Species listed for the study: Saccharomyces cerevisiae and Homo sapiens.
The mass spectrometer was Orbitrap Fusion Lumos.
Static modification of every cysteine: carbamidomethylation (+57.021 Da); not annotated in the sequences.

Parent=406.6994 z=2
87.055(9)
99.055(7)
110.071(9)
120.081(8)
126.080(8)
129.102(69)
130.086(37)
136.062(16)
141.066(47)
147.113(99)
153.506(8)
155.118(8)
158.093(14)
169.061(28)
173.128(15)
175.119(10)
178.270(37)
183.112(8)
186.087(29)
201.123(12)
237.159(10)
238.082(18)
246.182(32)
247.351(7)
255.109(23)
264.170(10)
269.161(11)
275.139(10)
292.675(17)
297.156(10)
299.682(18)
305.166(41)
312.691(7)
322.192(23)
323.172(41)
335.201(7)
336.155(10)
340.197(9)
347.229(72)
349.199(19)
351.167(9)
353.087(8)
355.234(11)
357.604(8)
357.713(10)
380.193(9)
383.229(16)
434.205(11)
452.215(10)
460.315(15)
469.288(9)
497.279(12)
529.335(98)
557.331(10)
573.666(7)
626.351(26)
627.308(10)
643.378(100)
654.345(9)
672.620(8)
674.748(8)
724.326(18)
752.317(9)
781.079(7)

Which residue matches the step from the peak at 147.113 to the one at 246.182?
gap=99.069; residue=valine (V); residue mass=99.068

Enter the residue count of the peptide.
The peptide has 7 residues.

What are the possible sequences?
* ANS[+79.9663]ITVK (99%)

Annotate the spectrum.
643.38 y6-98; 147.11 y1; 529.34 y5-98; 347.23 y3; 129.10 y1-18; 130.09 y1-17; 246.18 y2; 186.09 b2; 169.06 b2-17; 322.19 y6-98^2; 255.11 b3-98; 724.33 y6-17; 460.32 y4; 173.13 int TV-28; 158.09 a2; 201.12 int TV; 357.71 parent-98^2; 627.31 y5; 87.06 imm. N; 353.09 b3; 183.11 int TV-18

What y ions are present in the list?
y1, y2, y3, y4 and y5.

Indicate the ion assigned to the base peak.
The peak at m/z 643.378 is the ion y6-98, which here means the last 6 residues (NSITVK), charge 1+ after loss of phosphoric acid.

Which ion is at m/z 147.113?
The peak at m/z 147.113 belongs to y1, i.e. the last residue (K), charge 1+.